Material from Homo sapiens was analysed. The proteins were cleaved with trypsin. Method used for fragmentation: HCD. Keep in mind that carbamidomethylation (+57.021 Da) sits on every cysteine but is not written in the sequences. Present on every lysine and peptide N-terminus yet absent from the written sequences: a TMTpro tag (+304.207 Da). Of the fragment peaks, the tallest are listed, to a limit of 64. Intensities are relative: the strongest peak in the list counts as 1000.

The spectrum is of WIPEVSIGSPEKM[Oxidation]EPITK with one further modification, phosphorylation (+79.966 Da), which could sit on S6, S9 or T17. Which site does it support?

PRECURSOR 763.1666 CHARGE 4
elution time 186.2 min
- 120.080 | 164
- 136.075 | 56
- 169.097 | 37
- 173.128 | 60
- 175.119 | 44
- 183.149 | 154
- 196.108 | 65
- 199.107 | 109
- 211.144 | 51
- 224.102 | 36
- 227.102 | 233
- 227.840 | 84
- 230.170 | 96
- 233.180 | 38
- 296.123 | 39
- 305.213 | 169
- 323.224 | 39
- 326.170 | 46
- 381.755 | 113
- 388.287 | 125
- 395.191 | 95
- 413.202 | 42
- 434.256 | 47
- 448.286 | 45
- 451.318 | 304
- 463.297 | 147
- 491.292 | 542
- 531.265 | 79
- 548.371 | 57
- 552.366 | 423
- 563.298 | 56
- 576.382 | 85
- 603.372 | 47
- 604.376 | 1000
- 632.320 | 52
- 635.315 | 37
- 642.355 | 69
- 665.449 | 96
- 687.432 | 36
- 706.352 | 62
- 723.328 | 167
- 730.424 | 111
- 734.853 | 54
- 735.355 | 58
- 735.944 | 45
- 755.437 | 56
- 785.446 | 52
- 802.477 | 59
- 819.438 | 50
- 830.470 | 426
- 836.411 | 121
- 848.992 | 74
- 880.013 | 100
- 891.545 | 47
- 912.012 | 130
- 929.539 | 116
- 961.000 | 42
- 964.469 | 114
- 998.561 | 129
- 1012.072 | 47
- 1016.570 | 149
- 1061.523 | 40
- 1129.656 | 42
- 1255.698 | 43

The observation of y11++ at 961.000, b6 at 1016.570 and b7 at 1129.656 is consistent with S9 and inconsistent with S6. Localization to S9 is in line with y4++ at 381.755, y2 at 552.366 and y3 at 665.449; localization to T17 is not. S9 is the site: WIPEVSIGS[Phospho]PEKM[Oxidation]EPITK.

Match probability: 0.99
Peak identities: 183.149 is int. IP-CO | 199.107 is int. PE-CO | 211.144 is int. IP | 227.102 is int. PE | 305.213 is whole tag | 326.170 is int. PEV | 381.755 is y4++ | 413.202 is int. PEVS | 451.318 is y1 | 463.297 is a1 | 491.292 is b1 | 552.366 is y2 | 576.382 is a2 | 604.376 is b2 | 665.449 is y3 | 735.944 is y7++ | 802.477 is a4 | 830.470 is b4 | 848.992 is y9++ | 891.545 is y5 | 912.012 is y11-H3PO4++ | 929.539 is b5 | 961.000 is y11++ | 998.561 is b6-H2O | 1012.072 is y13-H3PO4++ | 1016.570 is b6 | 1129.656 is b7 | 1255.698 is b9-H3PO4